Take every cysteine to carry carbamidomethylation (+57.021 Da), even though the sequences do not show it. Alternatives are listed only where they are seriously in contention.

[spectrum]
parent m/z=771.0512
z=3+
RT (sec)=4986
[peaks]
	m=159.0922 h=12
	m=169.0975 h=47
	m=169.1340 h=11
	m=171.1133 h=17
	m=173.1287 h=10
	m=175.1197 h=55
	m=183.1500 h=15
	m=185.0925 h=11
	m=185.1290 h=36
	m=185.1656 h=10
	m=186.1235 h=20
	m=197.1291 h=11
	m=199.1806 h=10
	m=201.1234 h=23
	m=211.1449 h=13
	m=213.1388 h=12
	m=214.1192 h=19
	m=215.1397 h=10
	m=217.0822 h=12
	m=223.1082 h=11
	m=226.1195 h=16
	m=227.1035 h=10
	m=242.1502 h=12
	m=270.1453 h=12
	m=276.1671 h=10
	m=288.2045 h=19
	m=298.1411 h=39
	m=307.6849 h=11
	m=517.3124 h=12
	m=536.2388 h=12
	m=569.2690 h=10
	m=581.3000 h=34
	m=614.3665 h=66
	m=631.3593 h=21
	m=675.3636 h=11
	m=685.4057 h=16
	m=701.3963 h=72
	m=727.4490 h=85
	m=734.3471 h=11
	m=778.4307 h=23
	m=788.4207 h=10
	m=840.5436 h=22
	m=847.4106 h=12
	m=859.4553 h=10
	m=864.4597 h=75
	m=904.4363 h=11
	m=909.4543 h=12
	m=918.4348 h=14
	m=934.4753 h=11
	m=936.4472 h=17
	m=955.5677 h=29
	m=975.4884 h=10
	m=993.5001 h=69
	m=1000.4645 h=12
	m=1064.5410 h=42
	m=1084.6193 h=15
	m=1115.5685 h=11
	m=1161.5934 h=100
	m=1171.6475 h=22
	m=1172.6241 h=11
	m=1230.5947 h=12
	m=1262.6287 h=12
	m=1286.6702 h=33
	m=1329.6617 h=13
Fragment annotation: y(1) 175.1197 | y(2) 276.1671 | y(4) 517.3124 | y(5) 614.3665 | y(5)(2+) 307.6849 | y(6) 701.3963 | y(7) 864.4597 | y(8) 993.5001 | y(9) 1064.5410 | y(10) 1161.5934 | y(10)(2+) 581.3000 | b(2) 185.1290 | y(3)-H2O(2+) 186.1235 | y(8)-H2O 975.4884 | internal PA 169.0975 | internal LG 171.1133 | internal SP 185.0925 | internal LT-H2O 197.1291 | internal LT 215.1397 | internal SE 217.0822 | internal PQ 226.1195 | internal QL 242.1502 | internal TPA 270.1453 | internal PAE 298.1411
Ranked matches:
1. AILGSYDSELTPAEYSPQLTR (99%)
Elemental formula: C102H159N25O36 | Theoretical neutral mass: 2310.1380 Da | Share of listed intensity explained: 55% | Backbone bonds with an ion: 10 of 20 | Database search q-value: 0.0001 | Species: Homo sapiens | Neutral mass: 2310.132 Da

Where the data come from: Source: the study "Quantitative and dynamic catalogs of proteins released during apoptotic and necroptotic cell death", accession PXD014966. Origin (species): Homo sapiens. The sample: time: 7 h; method: label-free. Proteins were digested with trypsin. Fragmentation mode: HCD.